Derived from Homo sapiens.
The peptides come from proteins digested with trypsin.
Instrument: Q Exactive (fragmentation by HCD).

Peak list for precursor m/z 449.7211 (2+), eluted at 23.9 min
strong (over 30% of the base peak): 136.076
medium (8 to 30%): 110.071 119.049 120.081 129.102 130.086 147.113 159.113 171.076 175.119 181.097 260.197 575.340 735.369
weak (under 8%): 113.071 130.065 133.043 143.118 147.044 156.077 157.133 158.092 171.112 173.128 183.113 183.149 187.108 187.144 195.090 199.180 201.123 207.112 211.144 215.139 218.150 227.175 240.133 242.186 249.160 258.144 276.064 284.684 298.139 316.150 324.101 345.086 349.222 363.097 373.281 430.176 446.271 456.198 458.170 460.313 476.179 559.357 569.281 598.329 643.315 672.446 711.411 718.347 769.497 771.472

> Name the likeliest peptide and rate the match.
#1 YC(+57.02)DSLLK | 0.99

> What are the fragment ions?
- 136.076: immonium Y
- 129.102: y1-H2O
- 147.113: y1
- 735.369: y6
- 130.086: y1-NH3
- 575.340: y5
- 260.197: y2
- 363.097: int C(+57.02)DS
- 298.139: int DSL-H2O
- 460.313: y4
- 316.150: int DSL
- 345.086: int C(+57.02)DS-H2O
- 476.179: int C(+57.02)DSL
- 276.064: int C(+57.02)D
- 133.043: immonium C(cam)
- 201.123: int SL
- 324.101: b2
- 199.180: int LL-CO
- 173.128: int SL-CO
- 373.281: y3
- 183.113: int SL-H2O
- 242.186: y2-H2O
- 718.347: y6-NH3
- 227.175: int LL

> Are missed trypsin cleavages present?
Missed cleavages: none.

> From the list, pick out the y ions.
y1, y2, y3, y4, y5 and y6.

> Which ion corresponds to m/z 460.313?
The identity of the m/z 460.313 peak is y4: the last 4 residues (SLLK), charge 1+.